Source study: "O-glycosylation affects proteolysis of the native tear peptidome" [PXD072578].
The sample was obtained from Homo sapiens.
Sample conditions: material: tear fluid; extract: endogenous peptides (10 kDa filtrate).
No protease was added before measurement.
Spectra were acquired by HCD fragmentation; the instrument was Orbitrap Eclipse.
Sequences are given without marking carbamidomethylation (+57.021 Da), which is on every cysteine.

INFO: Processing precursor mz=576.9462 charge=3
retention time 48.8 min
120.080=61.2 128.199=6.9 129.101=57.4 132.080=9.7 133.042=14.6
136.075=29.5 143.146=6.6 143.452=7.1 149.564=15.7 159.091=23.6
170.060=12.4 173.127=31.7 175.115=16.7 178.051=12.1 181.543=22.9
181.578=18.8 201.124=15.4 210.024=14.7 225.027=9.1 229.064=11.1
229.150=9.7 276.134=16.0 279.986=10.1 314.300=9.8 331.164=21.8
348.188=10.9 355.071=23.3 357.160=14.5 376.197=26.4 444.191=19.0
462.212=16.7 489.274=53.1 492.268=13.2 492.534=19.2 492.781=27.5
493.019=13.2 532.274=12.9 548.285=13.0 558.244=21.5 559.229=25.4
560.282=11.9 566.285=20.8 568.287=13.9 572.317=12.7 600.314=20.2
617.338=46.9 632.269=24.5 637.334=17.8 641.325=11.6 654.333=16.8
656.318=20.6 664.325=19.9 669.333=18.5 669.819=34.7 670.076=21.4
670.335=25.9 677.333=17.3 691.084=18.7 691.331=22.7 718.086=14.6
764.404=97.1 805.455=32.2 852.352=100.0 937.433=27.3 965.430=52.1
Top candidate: GDRSTDYGIFQINSR
Match confidence: 90%
Mods: none
Matched intensity: 35%
Cleavages seen: 6 of 14
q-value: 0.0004
Source protein: Lysozyme C (LYZ, P61626)
Protein's organism: Homo sapiens
Neutral mass: 1727.817 Da
Residues the ladder does not order: G1-D6, Y7-G8, N13-R15
Peak annotations: 120.080 [immonium F] | 136.075 [immonium Y] | 376.197 [y3] | 489.274 [y4] | 600.314 [y5-NH3] | 617.338 [y5] | 632.269 [b6] | 677.333 [b12++] | 764.404 [y6] | 852.352 [b8] | 965.430 [b9]